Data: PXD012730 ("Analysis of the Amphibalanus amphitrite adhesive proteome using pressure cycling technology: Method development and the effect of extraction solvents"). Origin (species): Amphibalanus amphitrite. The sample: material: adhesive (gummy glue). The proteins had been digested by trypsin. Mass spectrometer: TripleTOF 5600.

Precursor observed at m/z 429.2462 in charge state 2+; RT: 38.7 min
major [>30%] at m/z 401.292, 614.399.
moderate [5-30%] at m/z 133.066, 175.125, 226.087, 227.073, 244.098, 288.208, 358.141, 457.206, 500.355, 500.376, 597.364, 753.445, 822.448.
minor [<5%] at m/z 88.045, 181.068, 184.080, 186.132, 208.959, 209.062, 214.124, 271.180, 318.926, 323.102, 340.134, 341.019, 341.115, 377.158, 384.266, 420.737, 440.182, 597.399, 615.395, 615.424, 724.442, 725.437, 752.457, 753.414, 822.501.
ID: DQNVILR
Assignment confidence: 99%
Molecular formula: C36H64N12O12
Theoretical neutral mass: 856.4767 Da
Error: +1.4 ppm
Share of listed intensity explained: 80%
Cleavages seen: 5 of 6
Protein: Venom allergen 5 (VA5_11, A0A6A4VWI2)
Species: Amphibalanus amphitrite
Observed mass: 856.478 Da
Fragment annotation: y1 175.13, y2 288.21, y3 401.29, y4 500.36, y5 614.40, b2 244.10, b3 358.14, b4 457.21, y2-17 271.18, y3-17 384.27, y5-17 597.36, y6-17 725.44, b2-18 226.09, b2-17 227.07, b3-18 340.13, b3-17 341.12, b4-17 440.18, precursor-17^2+ 420.74, internal NV 214.12, y5 isotope 615.40